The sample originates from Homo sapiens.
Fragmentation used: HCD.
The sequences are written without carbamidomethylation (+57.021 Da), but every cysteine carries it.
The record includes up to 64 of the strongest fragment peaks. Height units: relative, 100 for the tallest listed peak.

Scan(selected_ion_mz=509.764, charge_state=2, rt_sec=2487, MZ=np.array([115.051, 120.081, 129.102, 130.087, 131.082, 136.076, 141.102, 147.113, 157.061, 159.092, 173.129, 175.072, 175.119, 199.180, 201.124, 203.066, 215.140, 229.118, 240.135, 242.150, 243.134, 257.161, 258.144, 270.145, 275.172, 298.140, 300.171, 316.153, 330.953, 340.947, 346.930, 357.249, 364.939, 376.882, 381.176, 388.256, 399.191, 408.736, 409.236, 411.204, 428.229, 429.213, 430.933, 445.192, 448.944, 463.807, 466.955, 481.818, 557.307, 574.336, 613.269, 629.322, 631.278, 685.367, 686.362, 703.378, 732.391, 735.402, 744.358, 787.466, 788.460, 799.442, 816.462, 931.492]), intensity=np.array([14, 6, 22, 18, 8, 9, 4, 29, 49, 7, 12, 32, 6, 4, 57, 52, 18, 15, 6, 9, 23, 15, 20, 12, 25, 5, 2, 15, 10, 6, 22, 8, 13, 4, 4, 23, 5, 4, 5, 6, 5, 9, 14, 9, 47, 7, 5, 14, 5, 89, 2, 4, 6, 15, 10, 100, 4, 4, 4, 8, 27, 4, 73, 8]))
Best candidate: SDIEWLQK
Confidence in the match: 99%
Close rivals: nothing close
Modified residues: none | Molecular formula: C46H71N11O15 | Calculated monoisotopic mass: 1017.5131 Da | Cleavages seen: 7 of 7 | From protein: Exosome complex component 10 (EXOSC10, Q01780) | Position in protein: 370-377 | Protein's organism: Homo sapiens
What each peak is: y1 (147.113), y2 (275.172), y3 (388.256), y4 (574.336), y5 (703.378), y6 (816.462), y6^2 (408.736), y7 (931.492), b2 (203.066), b3 (316.153), b4 (445.192), b5 (631.278), b6 (744.358), y1-18 (129.102), y1-17 (130.087), y2-18 (257.161), y2-17 (258.144), y4-17 (557.307), y5-18 (685.367), y6-17 (799.442), b3-18 (298.140), a2 (175.072), internal-DI-28 (201.124), internal-IE-28 (215.140), internal-DI (229.118), internal-LQ (242.150), internal-IE (243.134), internal-WL (300.171), internal-IEW-18 (411.204), internal-WLQ (428.229), internal-IEW (429.213), immonium W (159.092)